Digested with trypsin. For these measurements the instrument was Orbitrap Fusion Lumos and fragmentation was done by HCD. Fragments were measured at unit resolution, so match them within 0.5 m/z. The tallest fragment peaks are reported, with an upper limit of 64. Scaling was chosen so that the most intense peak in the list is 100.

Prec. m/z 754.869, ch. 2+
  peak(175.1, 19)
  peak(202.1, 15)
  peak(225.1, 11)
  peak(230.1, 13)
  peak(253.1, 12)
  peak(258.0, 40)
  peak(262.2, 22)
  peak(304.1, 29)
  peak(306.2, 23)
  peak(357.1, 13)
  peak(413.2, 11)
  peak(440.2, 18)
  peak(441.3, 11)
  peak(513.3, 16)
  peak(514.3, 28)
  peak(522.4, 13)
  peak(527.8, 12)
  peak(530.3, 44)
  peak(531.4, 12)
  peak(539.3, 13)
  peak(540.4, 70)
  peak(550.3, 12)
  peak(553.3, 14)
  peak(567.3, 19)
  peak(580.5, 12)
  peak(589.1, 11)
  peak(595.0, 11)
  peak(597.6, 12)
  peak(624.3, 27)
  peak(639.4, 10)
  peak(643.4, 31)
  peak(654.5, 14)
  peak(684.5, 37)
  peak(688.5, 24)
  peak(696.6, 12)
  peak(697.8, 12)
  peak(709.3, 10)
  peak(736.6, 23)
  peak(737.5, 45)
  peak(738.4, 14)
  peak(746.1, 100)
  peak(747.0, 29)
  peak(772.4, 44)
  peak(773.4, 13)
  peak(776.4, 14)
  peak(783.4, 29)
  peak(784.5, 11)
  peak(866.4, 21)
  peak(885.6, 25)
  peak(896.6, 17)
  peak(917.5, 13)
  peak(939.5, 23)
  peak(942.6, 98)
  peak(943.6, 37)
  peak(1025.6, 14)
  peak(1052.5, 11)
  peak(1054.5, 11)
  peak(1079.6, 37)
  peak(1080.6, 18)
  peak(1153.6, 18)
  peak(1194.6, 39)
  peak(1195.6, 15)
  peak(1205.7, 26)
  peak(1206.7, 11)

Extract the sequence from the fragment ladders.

The precursor is at m/z 754.869, its charge is 2+, and its neutral mass is 1507.723 Da.

Series: y; read from: C-terminus; start: water plus a proton (19.018):
y1 175.1: +156.1 = R
y2 304.1: +129.0 = E
y4 530.3: +226.2 = perhaps E + P, or L/I + L/I (order unknown)
y5 643.4: +113.1 = L/I
y6 772.4: +129.0 = E
y7 885.6: +113.2 = L/I
y8 942.6: +57.0 = G
y9 1079.6: +137.0 = H
y10 1194.6: +115.0 = D
From the last y ion to the intact peptide (MH+): 314.1 = perhaps K/Q + W (order unknown)

Beginning at a proton (1.007), read the b ions from the N-terminus:
b2 202.1: +201.1 = perhaps N + S (order unknown)
b? 567.3: +365.2 = a stretch of undetermined residues
b? 624.3: +57.0 = G
b? 737.5: +113.2 = L/I
b? 866.4: +128.9 = E
b? 1205.7: +339.3 = a stretch of undetermined residues
The last b ion falls 285.0 short of MH+ minus water, which corresponds to perhaps E + R, or V + W (order unknown)

Joining the ladders at b 202.1 and y 1194.6: 113.0 = L/I

Result: [201.1 Da]LDHGLEL[226.2 Da]ER, incomplete where a mass is shown. Mass does not tell L from I, so L stands for either.

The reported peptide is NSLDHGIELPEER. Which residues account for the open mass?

201.1: NS, 201.075 by calculation
226.2: PE, 226.095 by calculation
The peptide's calculated mass is 1507.727 Da.

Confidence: firm
Marked peaks: 175.1 y1, 202.1 b2, 304.1 y2, 413.2 b4-NH3, 513.3 y4-NH3, 530.3 y4, 531.4 y4 isotope, 539.3 a5, 540.4 y9 2+, 550.3 b5-NH3, 567.3 b5, 624.3 b6, 643.4 y5, 654.5 y11 2+, 737.5 b7, 738.4 b7 isotope, 746.1 parent-H2O 2+, 772.4 y6, 773.4 y6 isotope, 866.4 b8, 885.6 y7, 942.6 y8, 943.6 y8 isotope, 1079.6 y9, 1080.6 y9 isotope, 1194.6 y10, 1195.6 y10 isotope, 1205.7 b11, 1206.7 b11 isotope